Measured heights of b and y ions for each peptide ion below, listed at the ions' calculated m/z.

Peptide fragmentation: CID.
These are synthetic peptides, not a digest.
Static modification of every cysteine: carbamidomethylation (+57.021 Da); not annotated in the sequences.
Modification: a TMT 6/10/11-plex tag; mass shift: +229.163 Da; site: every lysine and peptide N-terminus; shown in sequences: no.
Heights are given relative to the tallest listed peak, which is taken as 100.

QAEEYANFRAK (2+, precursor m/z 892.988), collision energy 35
358.229/46.00 = b1
376.276/14.00 = y1
429.266/29.00 = b2
447.313/23.00 = y2
549.817/20.00 = y7++
558.308/64.99 = b3
603.414/11.00 = y3
614.338/25.00 = y8++
669.836/50.00 = b9++
678.859/7.00 = y9++
687.351/83.98 = b4
705.354/20.00 = b10++
714.378/40.99 = y10++
750.482/22.00 = y4
850.414/38.99 = b5
864.525/29.00 = y5
921.452/21.00 = b6
935.562/36.01 = y6
1035.495/24.00 = b7
1098.626/96.00 = y7
1182.563/12.00 = b8
1227.668/68.02 = y8
1338.664/21.00 = b9
1356.711/40.99 = y9
1409.701/12.00 = b10
1427.748/100.00 = y10

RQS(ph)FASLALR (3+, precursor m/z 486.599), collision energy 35
175.119/17.00 = y1
193.639/12.00 = b1++
236.666/2.00 = y4++
257.669/14.00 = b2++
280.182/3.00 = y5++
288.203/6.00 = y2
315.700/2.00 = y6++
341.168/23.00 = b3++
359.240/17.00 = y3
386.271/8.00 = b1
389.235/2.00 = y7++
414.702/7.00 = b4++
450.221/89.99 = b5++
472.324/37.01 = y4
493.737/2.00 = b6++
514.330/1.00 = b2
536.763/27.00 = y9++
550.279/8.00 = b7++
559.356/100.00 = y5
585.797/46.00 = b8++
630.393/47.00 = y6
642.339/22.00 = b9++
777.462/62.99 = y7
828.397/3.00 = b4
944.460/1.00 = y8

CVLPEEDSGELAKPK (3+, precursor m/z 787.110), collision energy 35
376.276/41.06 = y1
390.201/14.29 = b1
415.797/12.50 = y3++
451.315/10.71 = y4++
473.328/100.00 = y2
489.269/30.36 = b2
507.857/25.00 = y5++
572.379/19.64 = y6++
600.889/16.07 = y7++
602.353/53.57 = b3
644.405/96.43 = y8++
699.406/14.29 = b4
701.919/25.00 = y9++
766.440/73.19 = y10++
828.449/19.64 = b5
830.586/12.50 = y3
879.488/91.02 = y12++
901.624/17.85 = y4
936.030/33.91 = y13++
944.000/92.85 = b13++
957.491/25.00 = b6
985.564/21.43 = y14++
992.527/16.07 = b14++
1014.708/17.85 = y5
1072.518/50.00 = b7
1143.750/3.57 = y6
1159.550/5.36 = b8
1216.572/5.36 = b9
1287.804/5.36 = y8
1345.614/3.57 = b10
1458.698/3.57 = b11
1529.735/5.36 = b12
1531.873/1.79 = y10